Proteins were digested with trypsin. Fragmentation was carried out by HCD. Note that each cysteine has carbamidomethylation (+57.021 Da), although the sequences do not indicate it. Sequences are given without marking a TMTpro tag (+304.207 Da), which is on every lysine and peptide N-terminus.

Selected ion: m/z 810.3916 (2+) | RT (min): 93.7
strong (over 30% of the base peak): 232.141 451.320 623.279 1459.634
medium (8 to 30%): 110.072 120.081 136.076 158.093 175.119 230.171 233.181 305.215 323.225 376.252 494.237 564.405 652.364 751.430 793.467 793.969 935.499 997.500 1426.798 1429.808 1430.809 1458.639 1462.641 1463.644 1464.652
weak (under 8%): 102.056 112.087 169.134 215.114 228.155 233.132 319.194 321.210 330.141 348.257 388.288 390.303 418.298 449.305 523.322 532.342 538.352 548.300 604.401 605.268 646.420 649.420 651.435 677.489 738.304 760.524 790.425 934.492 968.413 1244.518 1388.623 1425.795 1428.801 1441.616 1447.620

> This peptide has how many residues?
Residues: 11.

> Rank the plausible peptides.
AFEVMDEFDGR, probability 99%

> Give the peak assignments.
y1 = 175.119 | y2 = 232.141 | y4 = 494.237 | y5 = 623.279 | y6 = 738.304 | y8 = 968.413 | y10 = 1244.518 | b1 = 376.252 | b2 = 523.322 | b3 = 652.364 | b4 = 751.430 | b6 = 997.500 | y1-NH3 = 158.093 | y2-NH3 = 215.114 | y3-NH3 = 330.141 | y5-H2O = 605.268 | a1 = 348.257 | imm(E) = 102.056 | imm(R-NH3) = 112.087 | imm(F) = 120.081 | intact tag = 305.215

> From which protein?
Tight junction protein 2 (TJP2, Q9UDY2, Homo sapiens), residues 139 to 149.

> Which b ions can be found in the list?
b1, b2, b3, b4 and b6.

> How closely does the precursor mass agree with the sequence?
The calculated m/z equals 810.3884; accordingly, the error equals +4.0 ppm.

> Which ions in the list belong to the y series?
y1, y2, y4, y5, y6, y8 and y10.